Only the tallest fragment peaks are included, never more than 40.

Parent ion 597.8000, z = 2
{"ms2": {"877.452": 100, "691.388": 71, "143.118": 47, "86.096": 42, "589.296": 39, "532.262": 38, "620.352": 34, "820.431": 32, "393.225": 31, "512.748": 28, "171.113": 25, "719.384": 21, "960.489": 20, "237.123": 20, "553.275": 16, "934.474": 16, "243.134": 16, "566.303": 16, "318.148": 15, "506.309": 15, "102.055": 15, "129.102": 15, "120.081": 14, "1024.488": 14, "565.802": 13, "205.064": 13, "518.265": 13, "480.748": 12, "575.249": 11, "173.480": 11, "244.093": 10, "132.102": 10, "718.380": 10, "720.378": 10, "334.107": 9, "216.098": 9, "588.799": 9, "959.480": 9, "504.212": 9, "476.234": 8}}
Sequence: GLM(ox)GEANIRFA, firm, 99%
Modifications: oxidation on M3
Elemental formula: C51H83N15O16S
Calculated monoisotopic mass: 1193.5863 Da
Explained intensity: 73%
Bond coverage: 9 of 10
Protein: General transcription factor 3C polypeptide 3 (GTF3C3, Q9Y5Q9)
Location: 151-161
Protein's organism: Homo sapiens
Peak assignments: 237.123 is y2 +FA, 393.225 is y3 +R, 506.309 is y4 +I, 620.352 is y5 +N, 691.388 is y6 +A, 820.431 is y7 +E, 877.452 is y8 +G, 1024.488 is y9 +M(ox), 512.748 is y9++, 171.113 is b2 +GL, 318.148 is b3 +M(ox), 504.212 is b5 +GE, 575.249 is b6 +A, 553.275 is b10++, 960.489 is y9-CH4SO, 480.748 is y9-CH4SO++, 143.118 is a2, 565.802 is precursor-CH4SO++, 588.799 is precursor-H2O++, 205.064 is internal-M(ox)G, 334.107 is internal-M(ox)GE, 86.096 is immonium L/I, 102.055 is immonium E, 120.081 is immonium F, 566.303 is precursor-CH4SO++ iso1

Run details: The material is from Homo sapiens. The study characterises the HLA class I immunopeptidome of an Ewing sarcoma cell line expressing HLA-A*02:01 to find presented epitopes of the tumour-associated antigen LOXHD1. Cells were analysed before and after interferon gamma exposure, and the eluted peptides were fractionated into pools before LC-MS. Conditions of this sample: run type: fraction series; strain: SK-N-MC expressing HLA-A*02:01; material: cells; health: Ewing sarcoma; treatment: interferon gamma; dose: 100 IU/mL; time: 24 h; extract: HLA class I peptides (bb7.2 immunoprecipitation); fraction: 3. Keep in mind that nobody digested this sample with a protease before measuring it. Precursors were fragmented using HCD; instrument: Orbitrap Fusion.